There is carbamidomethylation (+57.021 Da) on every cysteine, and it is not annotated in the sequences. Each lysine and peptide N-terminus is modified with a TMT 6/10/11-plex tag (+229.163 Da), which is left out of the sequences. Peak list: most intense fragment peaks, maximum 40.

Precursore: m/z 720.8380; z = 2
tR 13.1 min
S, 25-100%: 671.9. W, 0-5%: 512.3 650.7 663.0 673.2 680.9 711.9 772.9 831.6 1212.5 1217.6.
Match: RGS[Phospho]PEEATER
Match probability: 60%
Close rivals: something unlisted 40%
Observed mass: 1439.661 Da
Peaks accounted for:
512.3: b3-H3PO4
671.9: precursor-H3PO4++
711.9: precursor-H2O++
831.6: y7

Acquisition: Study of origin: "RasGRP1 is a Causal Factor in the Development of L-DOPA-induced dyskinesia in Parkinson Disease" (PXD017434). Taxonomy: Mus musculus. Proteins were cut into peptides with trypsin. These are CID spectra acquired on Orbitrap Fusion. Fragment m/z values are accurate only to about 0.5.